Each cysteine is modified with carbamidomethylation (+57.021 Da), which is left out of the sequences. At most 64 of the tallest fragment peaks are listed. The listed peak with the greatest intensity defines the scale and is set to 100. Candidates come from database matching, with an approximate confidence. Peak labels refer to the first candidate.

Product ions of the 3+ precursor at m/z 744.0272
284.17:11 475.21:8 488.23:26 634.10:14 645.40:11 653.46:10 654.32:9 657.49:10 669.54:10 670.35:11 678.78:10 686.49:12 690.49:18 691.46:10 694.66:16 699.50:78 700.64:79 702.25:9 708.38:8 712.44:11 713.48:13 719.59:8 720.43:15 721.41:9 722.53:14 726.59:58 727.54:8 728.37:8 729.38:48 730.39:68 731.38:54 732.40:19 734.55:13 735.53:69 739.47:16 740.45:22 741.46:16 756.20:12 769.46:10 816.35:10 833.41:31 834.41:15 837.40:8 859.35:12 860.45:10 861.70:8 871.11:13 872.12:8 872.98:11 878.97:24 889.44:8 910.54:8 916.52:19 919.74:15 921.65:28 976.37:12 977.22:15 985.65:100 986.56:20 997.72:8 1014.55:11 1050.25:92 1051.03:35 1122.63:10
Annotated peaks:
722.53  y6
859.35  y7 +H
699.50  y12^2+
756.20  y13^2+ +I
871.11  y15^2+ +TE
720.43  b6
833.41  b7 +I
686.49  b12^2+
921.65  b16^2+
985.65  b17^2+ +Q
1050.25  b18^2+ +E
702.25  b6-H2O
816.35  b7-NH3
834.41  b7 isotope
Likeliest peptide: NFN[Deamidated]LTEIPEAQIHEGFQEL
Conf.: about even, 50%
Competing matches: N[Deamidated]FNLTEIPEAQIHEGFQEL, less likely, 35%; something else, less likely, 15%
Positional isomers that this scan does not fully resolve.
Protein match: Alpha-1-antitrypsin (SERPINA1, P01009); Taxon: Homo sapiens

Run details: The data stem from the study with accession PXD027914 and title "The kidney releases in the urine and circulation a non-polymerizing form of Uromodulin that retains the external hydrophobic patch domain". Biological source: Homo sapiens. Sample conditions: method: Orbitrap Fusion Lumos, chymotrypsin digest, CID. The proteins had been digested by chymotrypsin. Fragmented by CID. Low-resolution MS/MS; allow 0.5 m/z on fragment masses.